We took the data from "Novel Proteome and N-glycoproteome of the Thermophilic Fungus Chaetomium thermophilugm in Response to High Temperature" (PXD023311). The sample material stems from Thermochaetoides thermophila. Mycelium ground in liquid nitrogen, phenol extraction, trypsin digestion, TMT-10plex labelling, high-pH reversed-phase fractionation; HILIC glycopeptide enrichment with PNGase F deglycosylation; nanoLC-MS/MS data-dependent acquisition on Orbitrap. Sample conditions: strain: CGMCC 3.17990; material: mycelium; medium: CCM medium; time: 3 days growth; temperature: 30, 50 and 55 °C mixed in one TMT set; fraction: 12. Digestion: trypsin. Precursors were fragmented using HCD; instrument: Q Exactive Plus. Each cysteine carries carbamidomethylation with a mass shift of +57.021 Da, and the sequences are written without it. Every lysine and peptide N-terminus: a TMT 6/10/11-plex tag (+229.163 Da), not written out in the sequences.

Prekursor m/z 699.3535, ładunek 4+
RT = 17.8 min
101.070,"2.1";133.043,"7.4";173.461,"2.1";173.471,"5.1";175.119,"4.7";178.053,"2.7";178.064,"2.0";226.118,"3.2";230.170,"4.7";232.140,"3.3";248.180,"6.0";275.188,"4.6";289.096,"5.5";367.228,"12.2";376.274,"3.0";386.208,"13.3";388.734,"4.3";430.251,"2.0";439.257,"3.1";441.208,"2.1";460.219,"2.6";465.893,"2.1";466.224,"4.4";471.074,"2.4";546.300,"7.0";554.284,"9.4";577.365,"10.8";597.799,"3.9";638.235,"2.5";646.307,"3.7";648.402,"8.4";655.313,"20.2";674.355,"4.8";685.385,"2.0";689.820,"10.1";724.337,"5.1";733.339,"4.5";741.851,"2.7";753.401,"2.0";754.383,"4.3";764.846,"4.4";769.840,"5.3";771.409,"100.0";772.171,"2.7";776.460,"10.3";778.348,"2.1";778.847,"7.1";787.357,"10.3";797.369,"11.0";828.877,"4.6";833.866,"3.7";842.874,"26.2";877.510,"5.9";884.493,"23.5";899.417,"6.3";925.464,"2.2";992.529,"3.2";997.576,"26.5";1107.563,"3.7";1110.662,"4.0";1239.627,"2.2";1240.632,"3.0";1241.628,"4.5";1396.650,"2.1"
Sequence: HPIAQTN[Deamidated]DSDSCQIIIPQSQVGR - 98%
Chemical formula: C114[13C]4H193N34[15N]O41S | Explained intensity: 79% | Bond coverage: 19 of 22 | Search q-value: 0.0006 | Species: Chaetomium thermophilum | Neutral mass: 2793.385 Da | Order not fixed by the main ion series: P2-I3, S19-V21
Peak labels: 101.070 (imm Q) | 133.043 (imm C(cam)) | 175.119 (y1) | 226.118 (int(PQ)) | 230.170 (tag ion) | 232.140 (y2) | 289.096 (int(CQ)) | 367.228 (b1) | 386.208 (y7++) | 388.734 (b5++) | 430.251 (b6-H2O++) | 439.257 (b6++) | 441.208 (int(PQSQ)) | 546.300 (y5) | 554.284 (b8++) | 577.365 (b3) | 597.799 (b9++) | 646.307 (b10-H2O++) | 648.402 (b4) | 655.313 (b10++) | 674.355 (y6) | 689.820 (b11-H2O++) | 753.401 (y7-H2O) | 754.383 (y7-NH3) | 769.840 (b12-H2O++) | 771.409 (y7) | 776.460 (b5) | 778.847 (b12++) | 833.866 (b13-H2O++) | 842.874 (b13++) | 877.510 (b6) | 884.493 (y8) | 899.417 (b14++) | 992.529 (b7) | 997.576 (y9) | 1107.563 (b8) | 1110.662 (y10) | 1396.650 (b11)